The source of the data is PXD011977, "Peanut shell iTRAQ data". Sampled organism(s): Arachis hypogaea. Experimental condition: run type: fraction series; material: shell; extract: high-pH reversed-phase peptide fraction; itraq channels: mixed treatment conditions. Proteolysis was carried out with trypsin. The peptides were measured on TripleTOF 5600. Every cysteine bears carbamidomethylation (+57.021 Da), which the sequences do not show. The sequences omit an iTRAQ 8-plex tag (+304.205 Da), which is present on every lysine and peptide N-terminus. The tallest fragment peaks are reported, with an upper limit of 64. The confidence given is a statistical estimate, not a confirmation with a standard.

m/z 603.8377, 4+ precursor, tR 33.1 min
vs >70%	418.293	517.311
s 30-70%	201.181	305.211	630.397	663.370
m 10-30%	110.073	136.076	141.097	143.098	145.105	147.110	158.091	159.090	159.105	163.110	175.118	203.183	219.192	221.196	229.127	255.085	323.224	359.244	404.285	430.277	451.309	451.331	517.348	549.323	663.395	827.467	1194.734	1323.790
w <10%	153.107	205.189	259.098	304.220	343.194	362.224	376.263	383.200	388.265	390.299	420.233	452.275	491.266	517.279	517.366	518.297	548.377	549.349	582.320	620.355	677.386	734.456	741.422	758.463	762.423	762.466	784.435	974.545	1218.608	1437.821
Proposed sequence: LMNVKEDESQLSAIAR
Conf.: confident, 99%
Other contenders: n/a
PTMs: only the fixed ones
Mass error: -3.6 ppm
Bond coverage: 12 of 15
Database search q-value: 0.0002
Ions assigned: 158.09: y1-NH3; 175.12: y1; 229.13: y2-NH3; 305.21: intact tag; 359.24: y3; 390.30: a1; 418.29: b1; 430.28: y4; 517.31: y5; 630.40: y6; 663.37: b3; 741.42: y7-NH3; 758.46: y7; 784.44: b8²⁺; 827.47: y8-H2O; 974.55: y9; 1194.73: b5; 1218.61: y11; 1323.79: b6